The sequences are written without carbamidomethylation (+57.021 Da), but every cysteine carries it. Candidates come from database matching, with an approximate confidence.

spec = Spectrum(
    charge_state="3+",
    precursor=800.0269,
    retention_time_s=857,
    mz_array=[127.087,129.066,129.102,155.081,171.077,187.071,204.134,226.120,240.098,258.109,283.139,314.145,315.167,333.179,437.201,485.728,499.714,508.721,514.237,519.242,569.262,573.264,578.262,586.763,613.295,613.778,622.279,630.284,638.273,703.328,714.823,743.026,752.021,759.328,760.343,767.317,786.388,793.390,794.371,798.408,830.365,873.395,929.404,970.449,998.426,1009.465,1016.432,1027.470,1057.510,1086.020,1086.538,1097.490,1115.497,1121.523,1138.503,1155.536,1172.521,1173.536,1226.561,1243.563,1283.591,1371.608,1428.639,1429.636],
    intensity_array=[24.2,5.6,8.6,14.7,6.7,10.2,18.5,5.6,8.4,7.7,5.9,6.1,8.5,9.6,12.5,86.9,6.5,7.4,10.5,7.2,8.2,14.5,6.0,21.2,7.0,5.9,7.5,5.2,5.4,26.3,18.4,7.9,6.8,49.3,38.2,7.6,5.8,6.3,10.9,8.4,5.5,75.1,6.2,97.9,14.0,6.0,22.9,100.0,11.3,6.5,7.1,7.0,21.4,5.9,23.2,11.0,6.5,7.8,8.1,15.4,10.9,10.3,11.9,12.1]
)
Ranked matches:
- GESGNKGEP(+15.99)GSVGAQGPP(+15.99)GPSGEEGK	likely
Annotated peaks: 127.09 is internal GP-CO, 129.07 is internal GA, 129.10 is y1-H2O, 155.08 is internal GP, 171.08 is internal P(+15.99)G, 187.07 is b2, 204.13 is y2, 240.10 is internal P(+15.99)GS-H2O, 258.11 is internal P(+15.99)GS, 283.14 is internal QGP, 314.15 is internal GAQG, 315.17 is y3-H2O, 333.18 is y3, 437.20 is y9++, 485.73 is y10++, 499.71 is b11-H2O++, 508.72 is b11++, 514.24 is y11++, 519.24 is y5, 569.26 is y12-H2O++, 573.26 is b6, 578.26 is y12++, 586.76 is b13++, 613.78 is y13++, 622.28 is b14++, 630.28 is b7, 703.33 is y7, 714.82 is b16++, 759.33 is b8, 760.34 is y8, 873.40 is y9, 929.40 is b10, 970.45 is y10, 998.43 is b11-H2O, 1009.47 is y11-H2O, 1016.43 is b11, 1027.47 is y11, 1097.49 is b12-H2O, 1115.50 is b12, 1138.50 is y12-NH3, 1155.54 is y12, 1172.52 is b13, 1226.56 is y13, 1243.56 is b14, 1283.59 is y14, 1371.61 is b15, 1428.64 is b16, 1429.64 is b16 13C

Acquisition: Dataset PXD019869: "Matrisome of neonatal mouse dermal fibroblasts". Source species: Mus musculus. Sample conditions: material: extracellular matrix deposited by neonatal dermal fibroblasts; genotype: wild type; extract: decellularized matrix, urea solubilized, deglycosylated, Lys-C/trypsin digest. The protease used was trypsin. Analysis was carried out on LTQ Orbitrap Velos.